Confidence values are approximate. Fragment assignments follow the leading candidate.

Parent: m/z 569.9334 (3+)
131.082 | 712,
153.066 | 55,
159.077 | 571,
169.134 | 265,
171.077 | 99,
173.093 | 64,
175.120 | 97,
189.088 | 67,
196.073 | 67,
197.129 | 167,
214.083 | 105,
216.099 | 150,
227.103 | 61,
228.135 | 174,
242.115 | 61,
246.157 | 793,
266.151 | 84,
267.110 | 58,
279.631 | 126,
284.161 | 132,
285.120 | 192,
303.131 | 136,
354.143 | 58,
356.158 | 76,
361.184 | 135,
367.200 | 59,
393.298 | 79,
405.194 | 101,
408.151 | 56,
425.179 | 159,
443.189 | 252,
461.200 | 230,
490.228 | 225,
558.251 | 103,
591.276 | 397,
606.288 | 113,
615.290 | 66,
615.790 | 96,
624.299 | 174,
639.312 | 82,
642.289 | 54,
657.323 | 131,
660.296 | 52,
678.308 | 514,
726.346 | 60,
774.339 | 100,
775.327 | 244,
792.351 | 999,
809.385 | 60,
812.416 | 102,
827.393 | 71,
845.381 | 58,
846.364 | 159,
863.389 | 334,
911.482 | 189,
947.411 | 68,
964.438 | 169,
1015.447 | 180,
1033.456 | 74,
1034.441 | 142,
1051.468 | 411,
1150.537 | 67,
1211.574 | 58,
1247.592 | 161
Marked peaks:
  175.120 y1 +R
  246.157 y2 +A
  361.184 y3 +D
  490.228 y4 +E
  591.276 y5 +T
  678.308 y6 +S
  792.351 y7 +N
  863.389 y8 +A
  964.438 y9 +T
  1051.468 y10 +S
  1150.537 y11 +V
  1247.592 y12 +P
  624.299 y12 2+
  159.077 b2 +SA
  216.099 b3 +G
  303.131 b4 +S
  461.200 b6 +SA
  558.251 b7 +P
  657.323 b8 +V
  660.296 y6-H2O
  774.339 y7-H2O
  775.327 y7-NH3
  845.381 y8-H2O
  846.364 y8-NH3
  947.411 y9-NH3
  1033.456 y10-H2O
  1034.441 y10-NH3
  615.290 y12-H2O 2+
  615.790 y12-NH3 2+
  285.120 b4-H2O
  443.189 b6-H2O
  639.312 b8-H2O
  726.346 b9-H2O
  827.393 b10-H2O
  131.082 a2
  169.134 PV-CO internal
  171.077 ST-H2O internal
  173.093 TA internal
  189.088 ST internal
  197.129 PV internal
  266.151 PVS-H2O internal
  284.161 PVS internal
Sequences that fit:
#1 SAGSSAPVSTANSTEDAR (confidence 0.99)
Mods: none
Chemical formula: C66H110N22O31
Precursor error: +4.5 ppm

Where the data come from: The sample was prepared from Homo sapiens. Which fragmentation method? HCD.